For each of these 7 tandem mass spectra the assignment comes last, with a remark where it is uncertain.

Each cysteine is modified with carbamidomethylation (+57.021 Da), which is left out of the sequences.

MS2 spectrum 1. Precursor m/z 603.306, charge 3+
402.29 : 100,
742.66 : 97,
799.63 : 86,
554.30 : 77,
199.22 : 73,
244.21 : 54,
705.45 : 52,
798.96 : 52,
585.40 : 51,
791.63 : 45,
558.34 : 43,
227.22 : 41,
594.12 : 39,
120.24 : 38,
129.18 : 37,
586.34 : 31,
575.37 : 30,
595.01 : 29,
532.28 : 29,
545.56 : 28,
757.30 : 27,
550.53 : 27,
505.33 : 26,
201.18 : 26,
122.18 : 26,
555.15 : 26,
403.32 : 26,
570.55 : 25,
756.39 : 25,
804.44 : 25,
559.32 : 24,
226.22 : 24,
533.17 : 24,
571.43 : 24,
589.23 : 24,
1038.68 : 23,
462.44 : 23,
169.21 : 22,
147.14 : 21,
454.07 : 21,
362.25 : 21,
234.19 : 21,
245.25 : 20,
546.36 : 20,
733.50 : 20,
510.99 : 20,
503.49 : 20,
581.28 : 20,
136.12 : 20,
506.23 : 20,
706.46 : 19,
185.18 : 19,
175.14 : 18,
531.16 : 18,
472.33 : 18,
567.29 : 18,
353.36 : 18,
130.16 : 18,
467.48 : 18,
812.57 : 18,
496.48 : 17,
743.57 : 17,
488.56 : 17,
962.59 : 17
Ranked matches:
1. ILSDVT(+79.97)HSAVFGVPASK (confidence 50%)
2. ILS(+79.97)DVTHSAVFGVPASK (confidence 30%)
3. ILSDVTHS(+79.97)AVFGVPASK (confidence 20%)
Same sequence; the site is what is uncertain.
Annotated peaks (best match):
402.29 : 100 (y4),
742.66 : 97 (y15-H3PO4^2),
799.63 : 86 (none),
554.30 : 77 (none),
199.22 : 73 (a2),
244.21 : 54 (none),
705.45 : 52 (y7),
798.96 : 52 (y16-H3PO4^2),
585.40 : 51 (none),
791.63 : 45 (y15^2),
558.34 : 43 (y6),
227.22 : 41 (b2),
594.12 : 39 (none),
120.24 : 38 (immonium F),
129.18 : 37 (y1-H2O),
586.34 : 31 (none),
575.37 : 30 (none),
595.01 : 29 (none),
532.28 : 29 (none),
545.56 : 28 (none),
757.30 : 27 (none),
550.53 : 27 (y11^2),
505.33 : 26 (none),
201.18 : 26 (none),
122.18 : 26 (none),
555.15 : 26 (none),
403.32 : 26 (y4 iso1),
570.55 : 25 (none),
756.39 : 25 (none),
804.44 : 25 (y8),
559.32 : 24 (none),
226.22 : 24 (none),
533.17 : 24 (none),
571.43 : 24 (none),
589.23 : 24 (none),
1038.68 : 23 (none),
462.44 : 23 (none),
169.21 : 22 (none),
147.14 : 21 (y1),
454.07 : 21 (b9-H3PO4^2),
362.25 : 21 (none),
234.19 : 21 (y2),
245.25 : 20 (none),
546.36 : 20 (none),
733.50 : 20 (none),
510.99 : 20 (none),
503.49 : 20 (none),
581.28 : 20 (none),
136.12 : 20 (none),
506.23 : 20 (none),
706.46 : 19 (y7 iso1),
185.18 : 19 (none),
175.14 : 18 (none),
531.16 : 18 (none),
472.33 : 18 (none),
567.29 : 18 (none),
353.36 : 18 (y7^2),
130.16 : 18 (none),
467.48 : 18 (b8^2),
812.57 : 18 (none),
496.48 : 17 (none),
743.57 : 17 (none),
488.56 : 17 (none),
962.59 : 17 (y10)

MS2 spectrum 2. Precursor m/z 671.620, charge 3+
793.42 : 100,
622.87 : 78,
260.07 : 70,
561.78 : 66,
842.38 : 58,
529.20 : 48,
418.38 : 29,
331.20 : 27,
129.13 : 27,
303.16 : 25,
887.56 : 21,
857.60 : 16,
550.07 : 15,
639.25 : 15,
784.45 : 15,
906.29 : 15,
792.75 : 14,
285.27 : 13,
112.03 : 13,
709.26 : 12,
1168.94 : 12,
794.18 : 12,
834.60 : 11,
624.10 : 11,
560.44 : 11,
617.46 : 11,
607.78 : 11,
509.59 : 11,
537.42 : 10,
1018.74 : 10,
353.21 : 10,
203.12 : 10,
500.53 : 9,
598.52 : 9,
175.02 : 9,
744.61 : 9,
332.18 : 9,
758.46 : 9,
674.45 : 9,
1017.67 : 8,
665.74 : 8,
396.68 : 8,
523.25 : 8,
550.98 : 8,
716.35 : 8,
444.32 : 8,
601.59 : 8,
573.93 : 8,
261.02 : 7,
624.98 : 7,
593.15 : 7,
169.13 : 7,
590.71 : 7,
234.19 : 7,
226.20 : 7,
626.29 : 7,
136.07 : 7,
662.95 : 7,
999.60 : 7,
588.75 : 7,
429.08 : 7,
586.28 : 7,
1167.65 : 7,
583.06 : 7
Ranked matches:
1. SDGAPASDSKPGSS(+79.97)EAAPSSK (confidence 45%)
2. SDGAPASDS(+79.97)KPGSSEAAPSSK (confidence 25%)
3. SDGAPASDSKPGS(+79.97)SEAAPSSK (confidence 25%)
Same sequence; the site is what is uncertain.
Annotated peaks (best match):
793.42 : 100 (y16^2),
622.87 : 78 (none),
260.07 : 70 (b3),
561.78 : 66 (y17^3),
842.38 : 58 (none),
529.20 : 48 (y17-H3PO4^3 or y16^3),
418.38 : 29 (y4),
331.20 : 27 (b4),
129.13 : 27 (y1-H2O),
303.16 : 25 (y3-H2O or a4),
887.56 : 21 (none),
857.60 : 16 (none),
550.07 : 15 (none),
639.25 : 15 (precursor-H3PO4^3),
784.45 : 15 (y16-H2O^2),
906.29 : 15 (y19^2),
792.75 : 14 (none),
285.27 : 13 (none),
112.03 : 13 (none),
709.26 : 12 (y15-H3PO4^2),
1168.94 : 12 (none),
794.18 : 12 (none),
834.60 : 11 (none),
624.10 : 11 (none),
560.44 : 11 (y6),
617.46 : 11 (none),
607.78 : 11 (none),
509.59 : 11 (none),
537.42 : 10 (none),
1018.74 : 10 (none),
353.21 : 10 (none),
203.12 : 10 (b2),
500.53 : 9 (y11-H3PO4^2 or y10^2),
598.52 : 9 (none),
175.02 : 9 (a2),
744.61 : 9 (y16-H3PO4^2),
332.18 : 9 (none),
758.46 : 9 (none),
674.45 : 9 (none),
1017.67 : 8 (none),
665.74 : 8 (none),
396.68 : 8 (none),
523.25 : 8 (none),
550.98 : 8 (none),
716.35 : 8 (none),
444.32 : 8 (none),
601.59 : 8 (none),
573.93 : 8 (none),
261.02 : 7 (none),
624.98 : 7 (none),
593.15 : 7 (none),
169.13 : 7 (none),
590.71 : 7 (none),
234.19 : 7 (y2),
226.20 : 7 (none),
626.29 : 7 (none),
136.07 : 7 (none),
662.95 : 7 (b14^2),
999.60 : 7 (y11-H3PO4),
588.75 : 7 (none),
429.08 : 7 (y8^2),
586.28 : 7 (b7),
1167.65 : 7 (none),
583.06 : 7 (none)

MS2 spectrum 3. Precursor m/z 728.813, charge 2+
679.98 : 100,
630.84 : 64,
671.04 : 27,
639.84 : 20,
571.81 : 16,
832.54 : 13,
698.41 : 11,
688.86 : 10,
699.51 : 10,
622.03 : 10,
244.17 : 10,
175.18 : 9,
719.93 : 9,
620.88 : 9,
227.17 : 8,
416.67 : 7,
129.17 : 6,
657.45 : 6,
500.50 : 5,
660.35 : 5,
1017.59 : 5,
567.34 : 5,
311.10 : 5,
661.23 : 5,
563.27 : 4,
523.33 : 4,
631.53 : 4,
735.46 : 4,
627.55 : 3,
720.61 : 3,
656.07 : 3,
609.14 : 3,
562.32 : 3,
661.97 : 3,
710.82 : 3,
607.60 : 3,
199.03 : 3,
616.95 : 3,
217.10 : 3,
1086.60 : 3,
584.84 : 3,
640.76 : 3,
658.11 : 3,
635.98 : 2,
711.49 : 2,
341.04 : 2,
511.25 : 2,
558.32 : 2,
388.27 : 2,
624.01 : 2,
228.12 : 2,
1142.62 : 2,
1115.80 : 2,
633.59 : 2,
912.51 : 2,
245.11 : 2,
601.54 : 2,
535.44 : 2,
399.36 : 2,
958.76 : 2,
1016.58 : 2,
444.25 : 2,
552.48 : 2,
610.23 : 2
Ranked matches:
1. SEPSGS(+79.97)PPAPAHSR (confidence 90%)
2. SEPS(+79.97)GSPPAPAHSR (confidence 5%)
Same sequence; the site is what is uncertain.
Annotated peaks (best match):
679.98 : 100 (precursor-H3PO4^2),
630.84 : 64 (none),
671.04 : 27 (none),
639.84 : 20 (none),
571.81 : 16 (y12-H3PO4^2),
832.54 : 13 (y8),
698.41 : 11 (none),
688.86 : 10 (none),
699.51 : 10 (none),
622.03 : 10 (none),
244.17 : 10 (y2-H2O),
175.18 : 9 (y1),
719.93 : 9 (precursor-H2O^2),
620.88 : 9 (y12^2),
227.17 : 8 (none),
416.67 : 7 (none),
129.17 : 6 (none),
657.45 : 6 (none),
500.50 : 5 (none),
660.35 : 5 (none),
1017.59 : 5 (none),
567.34 : 5 (y5),
311.10 : 5 (none),
661.23 : 5 (none),
563.27 : 4 (none),
523.33 : 4 (none),
631.53 : 4 (none),
735.46 : 4 (y7),
627.55 : 3 (none),
720.61 : 3 (none),
656.07 : 3 (none),
609.14 : 3 (none),
562.32 : 3 (none),
661.97 : 3 (none),
710.82 : 3 (none),
607.60 : 3 (none),
199.03 : 3 (b2-H2O),
616.95 : 3 (none),
217.10 : 3 (b2),
1086.60 : 3 (none),
584.84 : 3 (none),
640.76 : 3 (none),
658.11 : 3 (none),
635.98 : 2 (none),
711.49 : 2 (none),
341.04 : 2 (none),
511.25 : 2 (none),
558.32 : 2 (none),
388.27 : 2 (none),
624.01 : 2 (none),
228.12 : 2 (none),
1142.62 : 2 (y12-H3PO4),
1115.80 : 2 (none),
633.59 : 2 (none),
912.51 : 2 (none),
245.11 : 2 (none),
601.54 : 2 (none),
535.44 : 2 (none),
399.36 : 2 (y3),
958.76 : 2 (none),
1016.58 : 2 (none),
444.25 : 2 (none),
552.48 : 2 (none),
610.23 : 2 (none)

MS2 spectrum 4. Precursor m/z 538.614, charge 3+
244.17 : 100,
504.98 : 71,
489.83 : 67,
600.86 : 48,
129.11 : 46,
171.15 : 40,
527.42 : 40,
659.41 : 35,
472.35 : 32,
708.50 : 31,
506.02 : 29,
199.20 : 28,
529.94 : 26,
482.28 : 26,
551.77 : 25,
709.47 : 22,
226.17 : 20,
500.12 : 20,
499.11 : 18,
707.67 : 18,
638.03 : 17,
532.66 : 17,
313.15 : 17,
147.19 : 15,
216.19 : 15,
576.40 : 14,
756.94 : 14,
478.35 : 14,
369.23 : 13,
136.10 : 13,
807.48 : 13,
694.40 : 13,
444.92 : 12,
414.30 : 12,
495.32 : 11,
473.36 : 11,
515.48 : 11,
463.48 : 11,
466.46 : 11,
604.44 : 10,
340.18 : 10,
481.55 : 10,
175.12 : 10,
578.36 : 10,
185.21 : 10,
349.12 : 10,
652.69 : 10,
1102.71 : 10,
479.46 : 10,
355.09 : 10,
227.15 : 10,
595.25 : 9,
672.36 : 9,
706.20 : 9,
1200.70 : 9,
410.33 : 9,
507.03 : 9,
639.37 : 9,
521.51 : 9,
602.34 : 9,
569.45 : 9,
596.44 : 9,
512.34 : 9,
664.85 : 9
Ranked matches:
1. TPSKPPAQLS(+79.97)PSVPK (confidence 99%)
Annotated peaks:
244.17 : 100 (y2),
504.98 : 71 (y14^3),
489.83 : 67 (none),
600.86 : 48 (y11^2),
129.11 : 46 (y1-H2O),
171.15 : 40 (a2),
527.42 : 40 (y5),
659.41 : 35 (y13-H3PO4^2),
472.35 : 32 (none),
708.50 : 31 (y13^2),
506.02 : 29 (none),
199.20 : 28 (b2),
529.94 : 26 (none),
482.28 : 26 (none),
551.77 : 25 (none),
709.47 : 22 (none),
226.17 : 20 (y2-H2O),
500.12 : 20 (none),
499.11 : 18 (none),
707.67 : 18 (none),
638.03 : 17 (none),
532.66 : 17 (none),
313.15 : 17 (none),
147.19 : 15 (y1),
216.19 : 15 (none),
576.40 : 14 (none),
756.94 : 14 (y14^2),
478.35 : 14 (none),
369.23 : 13 (none),
136.10 : 13 (none),
807.48 : 13 (y7 or b8),
694.40 : 13 (y6),
444.92 : 12 (none),
414.30 : 12 (b4),
495.32 : 11 (none),
473.36 : 11 (none),
515.48 : 11 (none),
463.48 : 11 (none),
466.46 : 11 (none),
604.44 : 10 (none),
340.18 : 10 (b7^2),
481.55 : 10 (none),
175.12 : 10 (none),
578.36 : 10 (none),
185.21 : 10 (none),
349.12 : 10 (none),
652.69 : 10 (none),
1102.71 : 10 (y11-H3PO4),
479.46 : 10 (none),
355.09 : 10 (none),
227.15 : 10 (none),
595.25 : 9 (none),
672.36 : 9 (none),
706.20 : 9 (none),
1200.70 : 9 (y11),
410.33 : 9 (none),
507.03 : 9 (none),
639.37 : 9 (none),
521.51 : 9 (none),
602.34 : 9 (none),
569.45 : 9 (none),
596.44 : 9 (none),
512.34 : 9 (none),
664.85 : 9 (y12^2)

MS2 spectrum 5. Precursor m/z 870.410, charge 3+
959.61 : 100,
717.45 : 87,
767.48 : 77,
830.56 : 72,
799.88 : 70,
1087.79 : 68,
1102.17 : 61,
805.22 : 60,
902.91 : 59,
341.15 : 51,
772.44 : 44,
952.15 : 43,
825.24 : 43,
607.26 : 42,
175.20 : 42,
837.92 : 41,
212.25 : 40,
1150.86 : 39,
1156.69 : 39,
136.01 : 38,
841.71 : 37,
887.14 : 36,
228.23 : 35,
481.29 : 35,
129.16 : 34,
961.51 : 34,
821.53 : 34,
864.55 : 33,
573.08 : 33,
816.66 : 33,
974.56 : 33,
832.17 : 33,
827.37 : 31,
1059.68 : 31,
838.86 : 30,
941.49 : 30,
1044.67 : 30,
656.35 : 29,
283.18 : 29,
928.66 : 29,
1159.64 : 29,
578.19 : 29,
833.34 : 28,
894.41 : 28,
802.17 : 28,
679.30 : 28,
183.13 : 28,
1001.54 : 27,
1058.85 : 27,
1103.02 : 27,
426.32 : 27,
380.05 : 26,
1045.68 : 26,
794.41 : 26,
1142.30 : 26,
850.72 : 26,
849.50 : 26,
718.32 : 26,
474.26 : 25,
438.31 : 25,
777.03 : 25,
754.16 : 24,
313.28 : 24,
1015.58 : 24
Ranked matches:
1. IPNANVSGS(+79.97)HQGS(+79.97)IQELSTIQIR (confidence 40%)
2. IPNANVS(+79.97)GSHQGS(+79.97)IQELSTIQIR (confidence 30%)
3. IPNANVS(+79.97)GS(+79.97)HQGSIQELSTIQIR (confidence 25%)
Same sequence; the site is what is uncertain.
Annotated peaks (best match):
959.61 : 100 (y8),
717.45 : 87 (y6),
767.48 : 77 (none),
830.56 : 72 (y7),
799.88 : 70 (none),
1087.79 : 68 (y9),
1102.17 : 61 (none),
805.22 : 60 (none),
902.91 : 59 (none),
341.15 : 51 (none),
772.44 : 44 (none),
952.15 : 43 (y17-H3PO4^2),
825.24 : 43 (none),
607.26 : 42 (none),
175.20 : 42 (y1),
837.92 : 41 (precursor-H3PO4^3),
212.25 : 40 (none),
1150.86 : 39 (none),
1156.69 : 39 (none),
136.01 : 38 (none),
841.71 : 37 (b16-H3PO4^2),
887.14 : 36 (none),
228.23 : 35 (none),
481.29 : 35 (none),
129.16 : 34 (none),
961.51 : 34 (none),
821.53 : 34 (none),
864.55 : 33 (precursor-H2O^3),
573.08 : 33 (b12-H3PO4^2),
816.66 : 33 (none),
974.56 : 33 (none),
832.17 : 33 (none),
827.37 : 31 (none),
1059.68 : 31 (none),
838.86 : 30 (none),
941.49 : 30 (b18-H3PO4^2 or y8-H2O),
1044.67 : 30 (none),
656.35 : 29 (b13-H3PO4^2),
283.18 : 29 (none),
928.66 : 29 (none),
1159.64 : 29 (none),
578.19 : 29 (none),
833.34 : 28 (none),
894.41 : 28 (none),
802.17 : 28 (none),
679.30 : 28 (b7-NH3),
183.13 : 28 (a2),
1001.54 : 27 (none),
1058.85 : 27 (y19-H3PO4^2),
1103.02 : 27 (none),
426.32 : 27 (none),
380.05 : 26 (none),
1045.68 : 26 (none),
794.41 : 26 (none),
1142.30 : 26 (none),
850.72 : 26 (none),
849.50 : 26 (none),
718.32 : 26 (y6 iso1),
474.26 : 25 (none),
438.31 : 25 (none),
777.03 : 25 (y13^2 or b15-H3PO4^2),
754.16 : 24 (none),
313.28 : 24 (none),
1015.58 : 24 (none)

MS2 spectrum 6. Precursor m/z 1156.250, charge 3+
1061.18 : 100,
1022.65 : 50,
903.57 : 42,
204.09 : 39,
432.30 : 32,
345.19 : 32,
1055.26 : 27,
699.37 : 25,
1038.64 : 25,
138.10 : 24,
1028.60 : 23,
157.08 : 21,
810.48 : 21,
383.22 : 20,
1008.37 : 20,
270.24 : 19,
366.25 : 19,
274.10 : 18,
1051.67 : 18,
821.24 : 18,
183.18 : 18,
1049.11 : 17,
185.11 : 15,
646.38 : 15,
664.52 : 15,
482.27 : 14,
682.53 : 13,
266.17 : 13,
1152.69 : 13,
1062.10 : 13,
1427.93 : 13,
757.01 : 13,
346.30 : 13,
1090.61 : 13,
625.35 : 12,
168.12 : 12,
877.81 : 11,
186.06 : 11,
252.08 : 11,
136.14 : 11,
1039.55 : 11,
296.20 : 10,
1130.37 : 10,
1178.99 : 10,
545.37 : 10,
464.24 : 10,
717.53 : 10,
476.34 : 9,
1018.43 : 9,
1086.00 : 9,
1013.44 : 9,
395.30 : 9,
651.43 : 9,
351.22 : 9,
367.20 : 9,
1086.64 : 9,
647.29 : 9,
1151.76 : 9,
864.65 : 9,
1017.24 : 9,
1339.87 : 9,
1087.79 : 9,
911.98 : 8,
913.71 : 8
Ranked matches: not identified

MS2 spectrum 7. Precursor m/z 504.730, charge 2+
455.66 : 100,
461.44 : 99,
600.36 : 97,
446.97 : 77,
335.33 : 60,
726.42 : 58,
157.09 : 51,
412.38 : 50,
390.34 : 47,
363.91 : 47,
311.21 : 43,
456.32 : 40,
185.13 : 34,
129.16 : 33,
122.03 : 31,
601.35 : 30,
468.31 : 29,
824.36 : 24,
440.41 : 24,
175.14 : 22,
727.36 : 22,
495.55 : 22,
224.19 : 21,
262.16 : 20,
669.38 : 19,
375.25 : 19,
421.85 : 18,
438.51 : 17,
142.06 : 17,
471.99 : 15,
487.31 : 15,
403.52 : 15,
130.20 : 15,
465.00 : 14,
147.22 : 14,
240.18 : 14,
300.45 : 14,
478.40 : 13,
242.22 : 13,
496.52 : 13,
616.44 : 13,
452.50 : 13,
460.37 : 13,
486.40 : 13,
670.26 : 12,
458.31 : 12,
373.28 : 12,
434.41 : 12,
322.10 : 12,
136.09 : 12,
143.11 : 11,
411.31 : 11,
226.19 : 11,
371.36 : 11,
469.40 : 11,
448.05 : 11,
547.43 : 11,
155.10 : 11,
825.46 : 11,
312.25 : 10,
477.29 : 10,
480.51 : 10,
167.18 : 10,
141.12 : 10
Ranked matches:
1. SPGS(+79.97)PQLSR (confidence 90%)
Annotated peaks:
455.66 : 100 (precursor-H3PO4^2),
461.44 : 99 (y8^2),
600.36 : 97 (y5),
446.97 : 77 (none),
335.33 : 60 (y6-H3PO4^2),
726.42 : 58 (y7-H3PO4),
157.09 : 51 (a2),
412.38 : 50 (y8-H3PO4^2),
390.34 : 47 (none),
363.91 : 47 (y7-H3PO4^2),
311.21 : 43 (b4-H3PO4),
456.32 : 40 (none),
185.13 : 34 (b2),
129.16 : 33 (none),
122.03 : 31 (none),
601.35 : 30 (y5 iso1),
468.31 : 29 (none),
824.36 : 24 (y7),
440.41 : 24 (none),
175.14 : 22 (y1),
727.36 : 22 (y7-H3PO4 iso1),
495.55 : 22 (none),
224.19 : 21 (b3-H2O),
262.16 : 20 (y2),
669.38 : 19 (y6-H3PO4),
375.25 : 19 (y3),
421.85 : 18 (none),
438.51 : 17 (none),
142.06 : 17 (none),
471.99 : 15 (none),
487.31 : 15 (none),
403.52 : 15 (none),
130.20 : 15 (none),
465.00 : 14 (none),
147.22 : 14 (none),
240.18 : 14 (none),
300.45 : 14 (none),
478.40 : 13 (none),
242.22 : 13 (b3),
496.52 : 13 (none),
616.44 : 13 (none),
452.50 : 13 (none),
460.37 : 13 (none),
486.40 : 13 (none),
670.26 : 12 (none),
458.31 : 12 (none),
373.28 : 12 (none),
434.41 : 12 (none),
322.10 : 12 (none),
136.09 : 12 (none),
143.11 : 11 (none),
411.31 : 11 (none),
226.19 : 11 (none),
371.36 : 11 (none),
469.40 : 11 (none),
448.05 : 11 (none),
547.43 : 11 (none),
155.10 : 11 (none),
825.46 : 11 (y7 iso1),
312.25 : 10 (none),
477.29 : 10 (none),
480.51 : 10 (none),
167.18 : 10 (b2-H2O),
141.12 : 10 (none)

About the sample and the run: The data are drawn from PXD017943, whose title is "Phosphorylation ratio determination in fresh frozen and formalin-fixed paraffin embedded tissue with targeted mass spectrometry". The specimen is from Homo sapiens. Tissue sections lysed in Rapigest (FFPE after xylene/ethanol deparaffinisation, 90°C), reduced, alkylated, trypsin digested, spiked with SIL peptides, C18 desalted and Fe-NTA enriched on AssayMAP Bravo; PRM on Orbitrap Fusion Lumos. Spectra were acquired on Orbitrap Fusion Lumos. Fragment masses are of low resolution, good to about 0.5 m/z.